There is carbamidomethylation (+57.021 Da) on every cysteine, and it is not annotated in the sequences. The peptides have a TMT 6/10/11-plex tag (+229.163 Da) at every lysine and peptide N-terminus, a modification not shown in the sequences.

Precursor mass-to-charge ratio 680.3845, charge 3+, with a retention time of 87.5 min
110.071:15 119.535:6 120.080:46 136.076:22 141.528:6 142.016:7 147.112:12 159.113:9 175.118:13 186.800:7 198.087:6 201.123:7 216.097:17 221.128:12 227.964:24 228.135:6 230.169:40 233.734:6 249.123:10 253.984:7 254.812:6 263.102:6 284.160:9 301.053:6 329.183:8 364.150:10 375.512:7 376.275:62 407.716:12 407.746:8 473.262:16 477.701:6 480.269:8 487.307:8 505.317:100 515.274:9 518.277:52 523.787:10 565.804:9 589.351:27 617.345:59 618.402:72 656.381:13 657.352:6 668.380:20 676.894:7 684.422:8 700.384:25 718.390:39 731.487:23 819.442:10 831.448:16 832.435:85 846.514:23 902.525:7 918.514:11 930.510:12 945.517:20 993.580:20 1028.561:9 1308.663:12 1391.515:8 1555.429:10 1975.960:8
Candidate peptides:
  SGSGVTNLTFDLLEK (0.99)
Molecular formula: C85[13C]8H153N19[15N]2O29 | Precursor error: -1.7 ppm | Share of listed intensity explained: 68% | Cleavages seen: 11 of 14 | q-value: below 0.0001 | Protein: GH07286p (Dmel\CG13850, Q9VD14) | Position in protein: 513-527 | Protein's organism: Drosophila melanogaster | Measured neutral mass: 2038.132 Da
What each peak is:
  120.08 imm(F)
  198.09 int(TN-H2O)
  201.12 int(VT)
  216.10 int(TN)
  221.13 int(TF-CO)
  228.14 int(NL)
  230.17 tag ion
  249.12 int(TF)
  263.10 int(FD)
  329.18 int(TNL)
  364.15 int(TFD)
  376.28 y1
  487.31 y2-H2O
  505.32 y2
  518.28 b4
  589.35 a5
  617.35 b5
  618.40 y3
  700.38 b6-H2O
  718.39 b6
  731.49 y4
  832.44 b7
  846.51 y5
  945.52 b8
  993.58 y6
  1028.56 b9-H2O
  1308.66 b11

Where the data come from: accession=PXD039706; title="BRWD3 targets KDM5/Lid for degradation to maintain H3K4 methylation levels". Sample origin: Drosophila melanogaster. Recorded for this sample: material: embryos; time: 18-24 h after egg laying; extract: anti-HA immunoprecipitation; mixed conditions: BRWD3-HA IP and Oregon-R control IP, 3 replicates each. Enzyme used for proteolysis: trypsin. The mass spectrometer used was Orbitrap Fusion, with HCD as the fragmentation method.